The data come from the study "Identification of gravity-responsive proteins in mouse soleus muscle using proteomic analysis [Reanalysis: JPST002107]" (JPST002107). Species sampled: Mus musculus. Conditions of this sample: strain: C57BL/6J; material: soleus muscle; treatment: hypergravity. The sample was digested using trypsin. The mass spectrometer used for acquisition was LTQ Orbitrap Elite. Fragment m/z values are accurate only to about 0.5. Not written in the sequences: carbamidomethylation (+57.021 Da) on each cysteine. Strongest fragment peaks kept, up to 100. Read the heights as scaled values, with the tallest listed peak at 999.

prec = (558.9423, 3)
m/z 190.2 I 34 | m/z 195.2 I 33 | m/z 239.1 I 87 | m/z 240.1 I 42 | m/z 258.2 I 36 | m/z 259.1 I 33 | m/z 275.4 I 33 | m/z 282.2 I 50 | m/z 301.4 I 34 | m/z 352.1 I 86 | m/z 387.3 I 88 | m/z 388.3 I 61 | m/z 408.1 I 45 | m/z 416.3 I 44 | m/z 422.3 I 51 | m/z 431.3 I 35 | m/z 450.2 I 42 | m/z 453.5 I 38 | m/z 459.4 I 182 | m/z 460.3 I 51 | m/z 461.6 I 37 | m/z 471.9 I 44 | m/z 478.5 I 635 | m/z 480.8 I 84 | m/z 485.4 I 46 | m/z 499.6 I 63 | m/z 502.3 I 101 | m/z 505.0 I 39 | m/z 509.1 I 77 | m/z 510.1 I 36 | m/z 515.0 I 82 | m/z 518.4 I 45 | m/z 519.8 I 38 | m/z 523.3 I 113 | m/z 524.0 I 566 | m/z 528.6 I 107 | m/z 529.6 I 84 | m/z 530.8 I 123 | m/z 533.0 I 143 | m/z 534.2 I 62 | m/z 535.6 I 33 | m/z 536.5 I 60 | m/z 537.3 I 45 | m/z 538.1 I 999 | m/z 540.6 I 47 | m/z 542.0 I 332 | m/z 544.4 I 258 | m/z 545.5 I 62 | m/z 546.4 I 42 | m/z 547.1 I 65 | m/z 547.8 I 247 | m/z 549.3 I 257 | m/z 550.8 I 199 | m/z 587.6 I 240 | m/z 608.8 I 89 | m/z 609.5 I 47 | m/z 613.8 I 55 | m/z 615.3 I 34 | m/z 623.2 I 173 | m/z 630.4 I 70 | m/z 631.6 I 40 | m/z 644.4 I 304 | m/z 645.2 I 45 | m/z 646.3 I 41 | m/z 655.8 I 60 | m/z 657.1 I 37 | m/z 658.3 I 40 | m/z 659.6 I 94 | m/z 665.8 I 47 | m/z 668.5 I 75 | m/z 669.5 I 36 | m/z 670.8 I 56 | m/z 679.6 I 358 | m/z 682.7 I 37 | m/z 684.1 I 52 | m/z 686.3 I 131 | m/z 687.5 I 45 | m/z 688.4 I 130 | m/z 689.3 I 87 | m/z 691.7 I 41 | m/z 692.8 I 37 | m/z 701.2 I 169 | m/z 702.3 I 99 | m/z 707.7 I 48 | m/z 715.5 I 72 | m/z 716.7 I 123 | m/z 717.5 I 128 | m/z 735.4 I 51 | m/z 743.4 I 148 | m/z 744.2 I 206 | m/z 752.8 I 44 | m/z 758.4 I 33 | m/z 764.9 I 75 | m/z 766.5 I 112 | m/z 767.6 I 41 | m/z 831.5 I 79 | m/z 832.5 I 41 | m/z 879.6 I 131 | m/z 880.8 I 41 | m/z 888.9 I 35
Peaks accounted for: 459.4 y4; 480.8 b7 2+; 644.4 b10 2+; 701.2 b11 2+; 715.5 y6; 831.5 b6; 832.5 b6 isotope
Putative peptide: [Carbamyl]-CKQLEEEQQALQK
How sure: highly likely
Chemical formula: C68H115N21O26S | Intensity explained: 9% | Cleavages seen: 5 of 12 | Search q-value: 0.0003 | Organism: Mus musculus | Measured neutral mass: 1673.805 Da | Order not fixed by the main ion series: C1-E6, Q12-K13